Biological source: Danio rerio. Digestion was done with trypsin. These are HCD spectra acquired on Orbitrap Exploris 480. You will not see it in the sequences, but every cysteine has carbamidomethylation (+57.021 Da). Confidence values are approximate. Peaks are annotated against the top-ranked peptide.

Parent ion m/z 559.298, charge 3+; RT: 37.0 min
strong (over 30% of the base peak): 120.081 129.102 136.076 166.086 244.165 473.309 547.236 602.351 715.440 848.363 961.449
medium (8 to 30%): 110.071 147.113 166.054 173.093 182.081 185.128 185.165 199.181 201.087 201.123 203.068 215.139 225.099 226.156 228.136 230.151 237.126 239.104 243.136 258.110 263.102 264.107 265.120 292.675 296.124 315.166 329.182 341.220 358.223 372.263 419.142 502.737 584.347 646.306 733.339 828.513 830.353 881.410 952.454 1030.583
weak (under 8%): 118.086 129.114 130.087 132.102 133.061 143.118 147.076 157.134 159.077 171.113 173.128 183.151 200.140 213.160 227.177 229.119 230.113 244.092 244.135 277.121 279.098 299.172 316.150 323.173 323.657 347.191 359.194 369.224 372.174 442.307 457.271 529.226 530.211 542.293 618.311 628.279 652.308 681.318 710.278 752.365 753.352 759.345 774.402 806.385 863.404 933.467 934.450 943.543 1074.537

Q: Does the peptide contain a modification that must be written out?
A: The answer is no.

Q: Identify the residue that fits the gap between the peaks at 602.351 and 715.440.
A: Observed 113.089, residue mass 113.084, matched to leucine or isoleucine (L/I).

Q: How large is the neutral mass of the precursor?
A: A neutral mass of 1674.872 Da follows from (m/z − 1.00728) × 3.

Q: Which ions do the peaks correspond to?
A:
147.113 → y(1)
244.165 → y(2)
372.263 → y(3)
473.309 → y(4)
602.351 → y(5)
715.440 → y(6)
358.223 → y(6)++
828.513 → y(7)
943.543 → y(8)
1030.583 → y(9)
774.402 → y(14)++
166.086 → b(3)++
547.236 → b(5)
646.306 → b(6)
323.657 → b(6)++
733.339 → b(7)
848.363 → b(8)
961.449 → b(9)
1074.537 → b(10)
129.102 → y(1)-H2O
130.087 → y(1)-NH3
226.156 → y(2)-H2O
584.347 → y(5)-H2O
292.675 → y(5)-H2O++
201.087 → b(4)-NH3++
529.226 → b(5)-H2O
530.211 → b(5)-NH3
265.120 → b(5)-H2O++
830.353 → b(8)-H2O
618.311 → a(6)
199.181 → LI-CO internal
201.123 → EV-CO internal
203.068 → SD internal
215.139 → IE-CO internal
227.177 → LI internal
229.119 → EV internal
230.151 → TK internal
243.136 → IE internal
316.150 → SEV internal
359.194 → ETK internal
419.142 → SDSE internal

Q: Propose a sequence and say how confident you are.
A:
* KSDSEVSDLIETKPK (0.99)